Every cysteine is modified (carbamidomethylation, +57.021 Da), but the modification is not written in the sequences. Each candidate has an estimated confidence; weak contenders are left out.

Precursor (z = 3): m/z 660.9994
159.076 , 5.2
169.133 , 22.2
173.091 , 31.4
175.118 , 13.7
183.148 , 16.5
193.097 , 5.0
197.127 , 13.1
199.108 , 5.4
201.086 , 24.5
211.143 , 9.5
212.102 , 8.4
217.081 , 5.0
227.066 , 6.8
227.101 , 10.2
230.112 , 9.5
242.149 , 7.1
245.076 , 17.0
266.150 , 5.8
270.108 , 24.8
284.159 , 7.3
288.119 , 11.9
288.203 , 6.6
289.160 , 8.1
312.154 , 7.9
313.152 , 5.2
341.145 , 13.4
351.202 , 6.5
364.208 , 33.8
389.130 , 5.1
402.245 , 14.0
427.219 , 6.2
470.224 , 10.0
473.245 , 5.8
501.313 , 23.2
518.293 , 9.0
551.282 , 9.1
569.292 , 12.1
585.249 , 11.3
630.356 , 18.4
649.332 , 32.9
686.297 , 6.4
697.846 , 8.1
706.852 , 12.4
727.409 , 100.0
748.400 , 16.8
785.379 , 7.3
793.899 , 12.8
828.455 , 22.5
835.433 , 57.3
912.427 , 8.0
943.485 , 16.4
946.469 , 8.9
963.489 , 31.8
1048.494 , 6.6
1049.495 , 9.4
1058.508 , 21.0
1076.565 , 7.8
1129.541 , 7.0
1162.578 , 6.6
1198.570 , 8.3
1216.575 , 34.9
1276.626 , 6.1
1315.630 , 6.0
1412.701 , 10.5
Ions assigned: 175.118 [y1] | 289.160 [y2] | 402.245 [y3] | 501.313 [y4] | 630.356 [y5] | 727.409 [y6] | 364.208 [y6²⁺] | 828.455 [y7] | 943.485 [y8] | 1058.508 [y9] | 1129.541 [y10] | 1216.575 [y11] | 1412.701 [y13] | 706.852 [y13²⁺] | 201.086 [b2] | 288.119 [b3] | 569.292 [b6] | 1198.570 [y11-H2O] | 697.846 [y13-H2O²⁺] | 946.469 [y18-H2O²⁺] | 270.108 [b3-H2O] | 341.145 [b4-H2O] | 551.282 [b6-H2O] | 173.091 [a2] | 159.076 [int. SA] | 169.133 [int. PV-CO] | 183.148 [int. PL-CO] | 197.127 [int. PV] | 199.108 [int. TP] | 211.143 [int. PL] | 217.081 [int. ES] | 227.101 [int. PE] | 266.150 [int. PVS-H2O] | 284.159 [int. PVS] | 389.130 [int. SADD] | 427.219 [int. TPEV] | 470.224 [int. PVSAD] | 585.249 [int. PVSADD]
Possible peptides: {"AESAPLPVSADDTPEVLNR": "very high, 99%"}
Mods: none | Calculated monoisotopic mass: 1979.9800 Da | Intensity explained: 67% | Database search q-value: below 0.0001 | Residues whose order the peaks leave open: A1-E2, A4-L6, P7-V8
Apparently also in the isolation window: EDIQSVMTEIR [z=2] - 245.076 [b2] | 288.203 [y2] | 518.293 [y4] | 649.332 [y5] | 748.400 [y6] | 835.433 [y7] | 963.489 [y8]

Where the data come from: Species of origin: Homo sapiens. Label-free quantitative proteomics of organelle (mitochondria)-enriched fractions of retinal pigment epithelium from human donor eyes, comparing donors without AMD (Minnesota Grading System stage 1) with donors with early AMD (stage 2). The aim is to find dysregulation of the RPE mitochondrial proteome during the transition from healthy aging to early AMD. Sample conditions: material: retinal pigment epithelium, organelle-enriched fraction; clinical group: no AMD (Minnesota Grading System stage 1). The sample was digested using trypsin. The instrument was Orbitrap Fusion Lumos.